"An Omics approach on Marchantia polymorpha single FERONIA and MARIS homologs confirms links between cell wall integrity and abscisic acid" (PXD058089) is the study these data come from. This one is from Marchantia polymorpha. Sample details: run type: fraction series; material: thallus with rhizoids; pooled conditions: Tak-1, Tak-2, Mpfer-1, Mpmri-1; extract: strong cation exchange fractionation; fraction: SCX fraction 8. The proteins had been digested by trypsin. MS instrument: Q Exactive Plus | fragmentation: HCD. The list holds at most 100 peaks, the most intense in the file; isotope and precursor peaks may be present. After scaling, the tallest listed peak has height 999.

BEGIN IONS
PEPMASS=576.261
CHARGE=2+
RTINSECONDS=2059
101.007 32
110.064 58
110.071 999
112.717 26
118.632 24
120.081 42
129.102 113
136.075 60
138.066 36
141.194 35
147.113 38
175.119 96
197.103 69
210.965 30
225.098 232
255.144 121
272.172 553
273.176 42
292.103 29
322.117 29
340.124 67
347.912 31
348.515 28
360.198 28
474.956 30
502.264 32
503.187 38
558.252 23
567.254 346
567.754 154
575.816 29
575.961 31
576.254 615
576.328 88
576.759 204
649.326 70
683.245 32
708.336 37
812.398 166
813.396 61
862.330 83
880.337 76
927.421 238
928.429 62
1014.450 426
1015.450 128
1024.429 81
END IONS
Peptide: HSDYFTEPR (confidence 0.99)
Chemical formula: C51H70N14O17; Matched intensity: 85%; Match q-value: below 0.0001; Species: Marchantia polymorpha; Precursor neutral mass: 1150.507 Da; Residues the ladder does not order: T6-E7
What each peak is:
- y1, 175.119
- y2, 272.172
- y4, 502.264
- y5, 649.326
- y6, 812.398
- y7, 927.421
- y8, 1014.450
- b2, 225.098
- b3, 340.124
- b4, 503.187
- b7, 880.337
- y2-NH3, 255.144
- b3-H2O, 322.117
- b7-H2O, 862.330
- a2, 197.103
- precursor-H2O++, 567.254
- precursor++, 576.254
- imm H, 110.071
- imm F, 120.081
- imm Y, 136.075
- y2 isotope, 273.176
- precursor-H2O++ isotope, 567.754
- precursor++ isotope, 576.759
- y6 isotope, 813.396
- y7 isotope, 928.429
- y8 isotope, 1015.450